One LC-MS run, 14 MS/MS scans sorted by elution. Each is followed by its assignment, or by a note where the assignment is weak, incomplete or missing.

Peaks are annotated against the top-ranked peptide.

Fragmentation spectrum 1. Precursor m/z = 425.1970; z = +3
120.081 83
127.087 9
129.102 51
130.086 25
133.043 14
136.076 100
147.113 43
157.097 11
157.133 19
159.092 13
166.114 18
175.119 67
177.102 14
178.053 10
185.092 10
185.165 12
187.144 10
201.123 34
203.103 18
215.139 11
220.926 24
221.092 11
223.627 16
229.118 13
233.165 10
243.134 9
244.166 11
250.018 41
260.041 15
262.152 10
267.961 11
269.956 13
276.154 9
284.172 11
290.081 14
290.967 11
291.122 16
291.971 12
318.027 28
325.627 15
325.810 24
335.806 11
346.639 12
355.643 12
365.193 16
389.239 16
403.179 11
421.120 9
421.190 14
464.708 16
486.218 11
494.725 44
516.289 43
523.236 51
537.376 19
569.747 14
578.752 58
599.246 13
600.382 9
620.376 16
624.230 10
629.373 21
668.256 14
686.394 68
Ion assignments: 175.12 = y1 +R; 166.11 = y2^2 +R; 223.63 = y3^2 +D; 599.25 = y4 +E[Cation:Al]; 421.19 = y6^2 +LE; 494.73 = y7^2 +F; 523.24 = y8^2 +G; 229.12 = b2 +VE; 291.12 = y4-18^2; 355.64 = y5-18^2; 578.75 = y9-18^2; 201.12 = a2; 120.08 = F immonium
Hits: {"VEGFLEEDRR with an aluminium ion in place of three protons (+23.958 Da); the site is not settled": "probable, 90%"}

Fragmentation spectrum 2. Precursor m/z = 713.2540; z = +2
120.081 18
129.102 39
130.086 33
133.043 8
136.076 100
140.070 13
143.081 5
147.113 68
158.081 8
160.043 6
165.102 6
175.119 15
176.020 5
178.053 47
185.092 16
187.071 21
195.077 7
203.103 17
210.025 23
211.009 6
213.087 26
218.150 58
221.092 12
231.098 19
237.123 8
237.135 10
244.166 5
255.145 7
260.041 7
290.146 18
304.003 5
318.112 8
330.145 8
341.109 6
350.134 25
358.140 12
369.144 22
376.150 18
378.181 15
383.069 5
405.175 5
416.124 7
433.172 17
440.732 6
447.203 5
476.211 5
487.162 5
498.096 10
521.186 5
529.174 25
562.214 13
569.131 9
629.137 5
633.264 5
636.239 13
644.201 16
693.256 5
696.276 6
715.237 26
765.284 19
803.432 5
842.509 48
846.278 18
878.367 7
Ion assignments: 147.11 = y1 +K; 218.15 = y2 +A; 369.14 = y3 +C[Trioxidation]; 529.17 = y4 +C[Carbamidomethyl]; 644.20 = y5 +D; 715.24 = y6 +A; 846.28 = y7 +M; 231.10 = b2 +ET; 129.10 = y1-18; 130.09 = y1-17; 213.09 = b2-18; 376.15 = b3-18; 433.17 = b4-18; 562.21 = b5-18; 693.26 = b6-18; 203.10 = a2; 187.07 = GE internal; 221.09 = YG internal; 318.11 = GEM internal; 350.13 = YGE internal; 383.07 = C[Carbamidomethyl]C[Trioxidation]A internal; 498.10 = ADC[Carbamidomethyl]C[Trioxidation] internal; 133.04 = C(cam) immonium; 136.08 = Y immonium
Hits: {"ETYGEMADC[Carbamidomethyl]C[Trioxidation]AK": "probable, 90%"}
Modifications: carbamidomethylation on C9 and trioxidation on C10 | Formula: C54H84N14O25S3 | Calculated mass: 1424.4894 Da | Matched intensity: 59% | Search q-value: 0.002 | From protein: Albumin (ALB, P02768)

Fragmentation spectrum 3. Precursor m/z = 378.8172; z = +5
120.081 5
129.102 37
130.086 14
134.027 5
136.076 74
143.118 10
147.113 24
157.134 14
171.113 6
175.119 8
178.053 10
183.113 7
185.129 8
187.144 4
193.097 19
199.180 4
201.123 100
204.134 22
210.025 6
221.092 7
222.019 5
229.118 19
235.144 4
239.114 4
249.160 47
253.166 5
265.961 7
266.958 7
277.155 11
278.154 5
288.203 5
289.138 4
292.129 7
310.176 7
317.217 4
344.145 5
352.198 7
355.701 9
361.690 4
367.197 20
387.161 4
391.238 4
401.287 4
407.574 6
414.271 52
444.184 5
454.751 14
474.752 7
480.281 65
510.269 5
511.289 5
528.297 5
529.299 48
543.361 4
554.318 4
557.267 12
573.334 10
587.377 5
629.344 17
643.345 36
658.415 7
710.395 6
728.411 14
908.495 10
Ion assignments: 175.12 = y1 +R; 288.20 = y2 +I; 401.29 = y3 +I; 573.33 = y5 +GD; 710.40 = y6 +H; 355.70 = y6^2; 908.50 = y8 +PT; 454.75 = y8^2; 554.32 = y10^2 +AK; 407.57 = y11^3 +L; 557.27 = b5; 253.17 = b2-17
Hits: {"LRDN[Deamidated]GLLAKPTHGDIIR": "probable, 85%"}
Modifications: deamidation on N4 | Formula: C82H140N26O25 | Calculated mass: 1889.0483 Da | Matched intensity: 10% | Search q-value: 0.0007 | From protein: Ornithine aminotransferase, mitochondrial (OAT, P04181)

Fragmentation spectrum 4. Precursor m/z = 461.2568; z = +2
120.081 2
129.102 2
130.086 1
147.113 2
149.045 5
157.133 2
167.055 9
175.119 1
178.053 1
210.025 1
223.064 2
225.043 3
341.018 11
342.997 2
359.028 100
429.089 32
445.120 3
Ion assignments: 147.11 = y1 +K; 129.10 = y1-18; 130.09 = y1-17; 120.08 = F immonium
Hits: {"ASLQVFEK": "possible, 45%"}

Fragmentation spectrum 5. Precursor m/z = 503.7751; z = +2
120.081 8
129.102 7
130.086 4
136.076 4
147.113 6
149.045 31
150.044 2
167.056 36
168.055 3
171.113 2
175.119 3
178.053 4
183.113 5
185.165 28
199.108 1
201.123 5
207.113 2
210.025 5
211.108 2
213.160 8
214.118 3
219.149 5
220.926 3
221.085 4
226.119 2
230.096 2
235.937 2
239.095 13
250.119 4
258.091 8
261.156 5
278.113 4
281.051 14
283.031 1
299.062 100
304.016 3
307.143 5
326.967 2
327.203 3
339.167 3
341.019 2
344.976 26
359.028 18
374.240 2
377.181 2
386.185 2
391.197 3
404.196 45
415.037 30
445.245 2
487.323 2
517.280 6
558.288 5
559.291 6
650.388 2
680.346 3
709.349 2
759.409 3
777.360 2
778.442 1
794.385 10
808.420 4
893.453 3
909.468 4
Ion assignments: 147.11 = y1 +K; 307.14 = y2 +C[Carbamidomethyl]; 404.20 = y3 +P; 517.28 = y4 +L; 680.35 = y5 +Y; 794.39 = y6 +N; 893.45 = y7 +V; 213.16 = b2 +IV; 327.20 = b3 +N; 129.10 = y1-18; 130.09 = y1-17; 386.19 = y3-18; 777.36 = y6-17; 185.17 = a2; 377.18 = VNY internal; 391.20 = NYL internal; 136.08 = Y immonium
Hits: {"IVNYLPC[Carbamidomethyl]K": "confident, 99%"}
Modifications: carbamidomethylation on C7 | Formula: C46H75N11O12S | Calculated mass: 1005.5317 Da | Matched intensity: 26% | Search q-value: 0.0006 | From protein: Actin-like protein 8 (ACTL8, Q9H568)

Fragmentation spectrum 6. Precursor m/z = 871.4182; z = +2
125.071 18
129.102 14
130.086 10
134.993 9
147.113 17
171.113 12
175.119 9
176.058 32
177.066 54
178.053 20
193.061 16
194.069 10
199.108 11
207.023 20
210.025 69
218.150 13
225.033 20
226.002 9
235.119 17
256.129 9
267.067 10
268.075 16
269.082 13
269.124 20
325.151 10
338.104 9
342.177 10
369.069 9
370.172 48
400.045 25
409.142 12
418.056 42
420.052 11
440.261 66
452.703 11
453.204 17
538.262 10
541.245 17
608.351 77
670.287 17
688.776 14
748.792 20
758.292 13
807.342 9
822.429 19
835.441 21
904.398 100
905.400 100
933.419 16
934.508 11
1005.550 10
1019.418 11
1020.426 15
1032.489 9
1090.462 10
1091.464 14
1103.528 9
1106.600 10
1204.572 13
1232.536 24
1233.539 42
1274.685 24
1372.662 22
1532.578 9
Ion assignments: 175.12 = y1 +R; 440.26 = y4 +PPA; 608.35 = y6 +PA; 933.42 = y9 +S[Phospho]GT; 1032.49 = y10 +V; 1103.53 = y11 +A; 1204.57 = y12 +T; 1372.66 = y14 +PA; 199.11 = b2 +TP; 256.13 = b3 +G; 370.17 = b4 +N; 538.26 = b6 +PA; 835.44 = y9-98; 934.51 = y10-98; 1005.55 = y11-98; 1106.60 = y12-98; 1274.69 = y14-98; 171.11 = a2; 342.18 = a4; 822.43 = prec-98^2; 269.12 = PGN internal
Hits: {"TPGNPATAVS[Phospho]GTPAPPAR": "possible, 60%", "TPGNPATAVSGT[Phospho]PAPPAR": "possible, 40%"}
Same sequence; the site is what is uncertain.
From protein: Y-box-binding protein 2 (YBX2, Q9Y2T7)

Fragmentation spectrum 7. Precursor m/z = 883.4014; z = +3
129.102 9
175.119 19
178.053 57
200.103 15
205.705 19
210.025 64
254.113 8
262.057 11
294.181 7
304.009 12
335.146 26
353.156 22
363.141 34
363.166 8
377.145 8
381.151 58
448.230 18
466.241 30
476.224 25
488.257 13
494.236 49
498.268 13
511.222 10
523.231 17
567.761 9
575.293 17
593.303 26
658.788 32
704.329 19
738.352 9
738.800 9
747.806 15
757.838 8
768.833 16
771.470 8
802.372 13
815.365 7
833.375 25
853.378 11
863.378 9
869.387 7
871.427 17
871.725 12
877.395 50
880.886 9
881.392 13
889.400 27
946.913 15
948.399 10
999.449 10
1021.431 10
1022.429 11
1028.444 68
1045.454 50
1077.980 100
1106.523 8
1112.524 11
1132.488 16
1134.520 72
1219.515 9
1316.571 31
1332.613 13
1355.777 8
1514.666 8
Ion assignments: 175.12 = y1 +R; 488.26 = y4 +NQA; 704.33 = y6 +SE; 833.38 = y7 +E; 948.40 = y8 +D; 1045.45 = y9 +P; 523.23 = y9^2; 1132.49 = y10 +S; 1219.52 = y11 +S; 1316.57 = y12 +P; 658.79 = y12^2; 1514.67 = y14 +PT; 757.84 = y14^2; 946.91 = y17^2 +D[Cation:Na]QL; 1028.44 = y18^2 +Y; 1077.98 = y19^2 +V; 381.15 = b4; 494.24 = b5 +I; 593.30 = b6 +V; 1021.43 = b9 +YD[Cation:Na]Q; 511.22 = b9^2; 1134.52 = b10 +L; 567.76 = b10^2; 1332.61 = b12 +PT; 802.37 = b15^2 +PSS; 815.37 = y7-18; 363.14 = b4-18; 476.22 = b5-18; 575.29 = b6-18; 738.35 = b7-18; 353.16 = a4; 466.24 = a5; 1106.52 = a10; 877.40 = prec-18^3; 200.10 = QA internal; 1022.43 = b9 iso1
Hits: {"EGGHIVYDQLPTPSSPDESENQAR + a sodium ion in place of a proton (+21.982 Da) (site open)": "probable, 90%"}
From protein: Arginase-2, mitochondrial (ARG2, P78540)

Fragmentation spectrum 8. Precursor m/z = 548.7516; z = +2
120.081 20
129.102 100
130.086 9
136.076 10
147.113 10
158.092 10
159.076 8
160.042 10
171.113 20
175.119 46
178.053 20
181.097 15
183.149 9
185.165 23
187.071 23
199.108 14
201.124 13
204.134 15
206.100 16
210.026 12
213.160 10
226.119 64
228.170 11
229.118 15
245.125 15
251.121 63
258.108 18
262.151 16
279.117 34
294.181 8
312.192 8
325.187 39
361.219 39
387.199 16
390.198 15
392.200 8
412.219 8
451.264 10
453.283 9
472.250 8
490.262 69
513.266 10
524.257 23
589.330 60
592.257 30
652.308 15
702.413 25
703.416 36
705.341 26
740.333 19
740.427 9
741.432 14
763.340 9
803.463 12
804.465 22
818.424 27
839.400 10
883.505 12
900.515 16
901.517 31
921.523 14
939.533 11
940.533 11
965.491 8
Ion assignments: 175.12 = y1 +R; 387.20 = y3 +PD; 524.26 = y4 +H; 740.33 = y6 +TD; 839.40 = y7 +V; 187.07 = b2 +GE; 258.11 = b3 +A; 158.09 = y1-17; 159.08 = a2
Hits: {"GEAVTDHPDR": "likely, 75%"}

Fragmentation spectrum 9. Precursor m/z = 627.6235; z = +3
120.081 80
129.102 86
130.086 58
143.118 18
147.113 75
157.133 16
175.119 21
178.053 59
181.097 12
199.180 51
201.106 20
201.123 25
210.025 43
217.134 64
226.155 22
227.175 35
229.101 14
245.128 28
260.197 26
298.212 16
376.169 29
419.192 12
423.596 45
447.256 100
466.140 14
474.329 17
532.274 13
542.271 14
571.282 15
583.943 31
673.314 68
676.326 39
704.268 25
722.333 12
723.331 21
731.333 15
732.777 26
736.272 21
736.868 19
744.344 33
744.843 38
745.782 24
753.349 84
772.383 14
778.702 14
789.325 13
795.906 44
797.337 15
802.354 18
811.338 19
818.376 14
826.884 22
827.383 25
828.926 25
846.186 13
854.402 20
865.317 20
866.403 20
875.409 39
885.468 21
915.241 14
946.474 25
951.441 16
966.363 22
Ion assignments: 147.11 = y1 +K; 260.20 = y2 +L; 474.33 = y4 +TL; 753.35 = y14^2; 826.88 = y15^2 +F; 875.41 = y16^2 +P; 583.94 = y16^3; 229.10 = b2 +MP; 376.17 = b3 +F; 704.27 = b13^2; 811.34 = b15^2 +TL; 129.10 = y1-18; 130.09 = y1-17; 744.34 = y14-18^2; 744.84 = y14-17^2; 818.38 = y15-17^2; 866.40 = y16-18^2; 745.78 = b14-18^2; 201.11 = a2; 120.08 = F immonium; 827.38 = y15^2 iso1
Hits: {"MPFPVNHGASSEDTLLK + a calcium ion in place of two protons (+37.947 Da) (site open)": "possible, 40%"}

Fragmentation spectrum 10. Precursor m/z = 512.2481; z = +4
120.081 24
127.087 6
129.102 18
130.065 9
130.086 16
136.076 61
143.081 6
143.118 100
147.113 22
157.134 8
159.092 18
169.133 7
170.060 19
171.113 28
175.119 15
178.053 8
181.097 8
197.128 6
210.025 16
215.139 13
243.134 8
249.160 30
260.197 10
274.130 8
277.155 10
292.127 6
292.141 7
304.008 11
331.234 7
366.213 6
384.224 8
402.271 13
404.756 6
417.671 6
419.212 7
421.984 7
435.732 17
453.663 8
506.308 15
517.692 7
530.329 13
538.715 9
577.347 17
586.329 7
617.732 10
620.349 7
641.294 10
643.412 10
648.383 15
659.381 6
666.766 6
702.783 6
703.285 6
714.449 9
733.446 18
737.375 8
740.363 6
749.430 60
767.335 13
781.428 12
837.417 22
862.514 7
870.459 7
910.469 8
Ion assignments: 147.11 = y1 +K; 260.20 = y2 +I; 331.23 = y3 +A; 402.27 = y4 +A; 530.33 = y5 +Q; 643.41 = y6 +I; 714.45 = y7 +A; 171.11 = b2 +AV; 737.38 = b7; 666.77 = b12^2; 129.10 = y1-18; 130.09 = y1-17; 143.12 = a2; 292.14 = GPH internal; 384.22 = AIQA internal; 120.08 = F immonium
Hits: {"AVGPHQFLGDQEAIQAAIK, carrying an iron(III) ion in place of three protons (+52.911 Da) at an undetermined site": "probable, 90%"}
From protein: Bisphosphoglycerate mutase (BPGM, P07738)

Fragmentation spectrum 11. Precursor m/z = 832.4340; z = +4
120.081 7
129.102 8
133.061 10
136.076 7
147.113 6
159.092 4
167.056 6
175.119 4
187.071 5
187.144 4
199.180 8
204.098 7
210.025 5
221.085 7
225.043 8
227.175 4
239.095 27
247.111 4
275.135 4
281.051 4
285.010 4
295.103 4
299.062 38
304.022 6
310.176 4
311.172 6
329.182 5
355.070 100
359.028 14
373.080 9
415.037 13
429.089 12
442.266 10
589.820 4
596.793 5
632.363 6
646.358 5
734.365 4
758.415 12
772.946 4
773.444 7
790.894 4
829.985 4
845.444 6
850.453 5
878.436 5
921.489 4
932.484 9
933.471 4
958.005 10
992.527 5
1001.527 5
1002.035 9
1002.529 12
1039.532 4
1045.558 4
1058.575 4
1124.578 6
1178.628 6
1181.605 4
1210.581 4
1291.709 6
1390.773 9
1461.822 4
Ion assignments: 175.12 = y1 +R; 758.42 = y7; 845.44 = y8 +S; 932.48 = y9 +S; 1045.56 = y10 +L; 1002.53 = y18^2; 227.18 = b2 +II; 1210.58 = b11; 596.79 = b11-18^2; 199.18 = a2; 120.08 = F immonium
Hits: {"IITHPNFN[Deamidated]GNTLDNDIM[Oxidation]LIKLSSPATLNSR": "likely, 65%", "IITHPNFNGN[Deamidated]TLDNDIM[Oxidation]LIKLSSPATLNSR": "unlikely, 10%", "IITHPN[Deamidated]FNGNTLDNDIM[Oxidation]LIKLSSPATLNSR": "unlikely, 10%"}
Same sequence; the site is what is uncertain.
From protein: Trypsin (P00761)

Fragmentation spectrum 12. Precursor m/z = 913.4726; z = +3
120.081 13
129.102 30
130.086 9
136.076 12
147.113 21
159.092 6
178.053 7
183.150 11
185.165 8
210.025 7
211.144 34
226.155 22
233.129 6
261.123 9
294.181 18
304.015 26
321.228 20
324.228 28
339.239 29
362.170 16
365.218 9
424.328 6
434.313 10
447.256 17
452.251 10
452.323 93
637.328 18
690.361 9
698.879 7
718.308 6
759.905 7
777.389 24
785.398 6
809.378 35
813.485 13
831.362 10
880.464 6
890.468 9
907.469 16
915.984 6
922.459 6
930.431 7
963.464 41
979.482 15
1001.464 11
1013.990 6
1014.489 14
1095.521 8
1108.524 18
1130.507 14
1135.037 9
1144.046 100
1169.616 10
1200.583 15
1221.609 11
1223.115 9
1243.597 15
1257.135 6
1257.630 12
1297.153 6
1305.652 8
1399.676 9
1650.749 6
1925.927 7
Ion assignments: 147.11 = y1 +K; 294.18 = y2 +F; 365.22 = y3 +A; 452.25 = y4 +S; 637.33 = y6 +NA; 809.38 = y8 +GD; 979.48 = y10 +AV; 1130.51 = y11 +E[Cation:Na]; 1243.60 = y12 +I; 1399.68 = y14 +GV; 785.40 = y16^2 +VA; 1925.93 = y20; 963.46 = y20^2; 1013.99 = y21^2 +T; 1095.52 = y22^2 +Y; 1144.05 = y23^2 +P; 1200.58 = y24^2 +L; 1257.14 = y25^2 +L; 1305.65 = y26^2 +P; 226.16 = b2 +KP; 339.24 = b3 +L; 452.32 = b4 +L; 813.49 = b7 +PYT; 1169.62 = b11; 698.88 = b14^2 +VAG; 880.46 = b17^2 +VIE[Cation:Na]; 915.98 = b18^2 +A; 1223.12 = b25^2; 129.10 = y1-18; 130.09 = y1-17; 1135.04 = y23-18^2; 1297.15 = y26-17^2; 321.23 = b3-18; 434.31 = b4-18; 447.26 = b8-17^2; 690.36 = b14-17^2; 424.33 = a4; 907.47 = prec-18^3; 183.15 = PL-28 internal; 211.14 = PL internal; 233.13 = PY-28 internal; 261.12 = PY internal; 324.23 = PLL internal; 362.17 = PYT internal; 120.08 = F immonium; 136.08 = Y immonium; 1014.49 = y21^2 iso1; 1257.63 = y25^2 iso1
Hits: {"KPLLPYTPGSDVAGVIEAVGDNASAFK with a sodium ion in place of a proton (+21.982 Da); the site is not settled": "probable, 90%"}
From protein: Quinone oxidoreductase (CRYZ, Q08257)

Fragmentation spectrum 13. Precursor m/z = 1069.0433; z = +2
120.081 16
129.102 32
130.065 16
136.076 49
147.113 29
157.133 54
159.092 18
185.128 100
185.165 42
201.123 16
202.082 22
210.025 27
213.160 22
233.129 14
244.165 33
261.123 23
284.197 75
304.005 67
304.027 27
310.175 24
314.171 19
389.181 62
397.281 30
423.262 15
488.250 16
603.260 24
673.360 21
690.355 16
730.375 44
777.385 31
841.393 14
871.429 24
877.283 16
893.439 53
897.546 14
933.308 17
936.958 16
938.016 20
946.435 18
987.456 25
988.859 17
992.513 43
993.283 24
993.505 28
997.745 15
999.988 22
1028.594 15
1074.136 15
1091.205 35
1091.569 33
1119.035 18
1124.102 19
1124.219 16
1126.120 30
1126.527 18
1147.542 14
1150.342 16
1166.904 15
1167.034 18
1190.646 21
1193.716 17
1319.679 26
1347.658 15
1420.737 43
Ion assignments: 147.11 = y1 +K; 310.18 = y2 +Y; 423.26 = y3 +L; 673.36 = y5 +SY; 730.38 = y6 +G; 893.44 = y7 +Y; 992.51 = y8 +V; 1091.57 = y9 +V; 1190.65 = y10 +V; 1319.68 = y11 +E; 1420.74 = y12 +T; 185.13 = b2 +AL; 314.17 = b3 +E; 603.26 = b6 +SSD; 946.44 = b9 +LTE; 129.10 = y1-18; 157.13 = a2; 136.08 = Y immonium
Hits: {"ALESSDLTEVVVYGSYLYK isolated at M+1": "confident, 99%"}
Modifications: none | Formula: C98H150N20O33 | Calculated mass: 2135.0674 Da | Matched intensity: 37% | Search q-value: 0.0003 | From protein: Developmental pluripotency-associated 5 protein (DPPA5, A6NC42)

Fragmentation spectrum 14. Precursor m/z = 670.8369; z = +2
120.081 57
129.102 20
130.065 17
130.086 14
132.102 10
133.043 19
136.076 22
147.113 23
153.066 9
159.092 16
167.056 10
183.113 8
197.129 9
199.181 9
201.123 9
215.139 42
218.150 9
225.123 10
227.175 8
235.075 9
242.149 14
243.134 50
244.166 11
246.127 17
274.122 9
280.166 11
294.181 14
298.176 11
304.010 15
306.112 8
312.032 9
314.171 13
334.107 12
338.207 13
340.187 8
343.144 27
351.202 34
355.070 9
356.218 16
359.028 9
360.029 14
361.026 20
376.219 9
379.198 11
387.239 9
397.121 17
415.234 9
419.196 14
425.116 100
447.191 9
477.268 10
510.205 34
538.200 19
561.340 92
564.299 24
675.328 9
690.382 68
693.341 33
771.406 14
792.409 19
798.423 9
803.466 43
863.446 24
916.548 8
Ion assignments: 147.11 = y1 +K; 294.18 = y2 +F; 351.20 = y3 +G; 561.34 = y5 +PL; 690.38 = y6 +E; 803.47 = y7 +L; 916.55 = y8 +L; 425.12 = b3 +IC[Trioxidation]C[Carbamidomethyl]; 538.20 = b4 +L; 129.10 = y1-18; 130.09 = y1-17; 397.12 = a3; 510.21 = a4; 338.21 = LLE-18 internal; 340.19 = LEP internal; 356.22 = LLE internal; 415.23 = PLGF internal; 120.08 = F immonium; 133.04 = C(cam) immonium
Hits: {"IC[Trioxidation]C[Carbamidomethyl]LLEPLGFK": "probable, 90%"}
Modifications: trioxidation on C2 and carbamidomethylation on C3 | Formula: C59H97N13O18S2 | Calculated mass: 1339.6516 Da | Matched intensity: 48% | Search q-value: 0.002 | From protein: Inactive protein-arginine deiminase type-6 (PADI6, Q6TGC4)

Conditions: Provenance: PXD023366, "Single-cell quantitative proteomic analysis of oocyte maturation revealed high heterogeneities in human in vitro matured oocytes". The sample comes from Homo sapiens. Recorded for this sample: material: oocyte (single cell); time: metaphase II; treatment: in vivo maturation. The proteins were cleaved with trypsin. Measured on Q Exactive HF (HCD).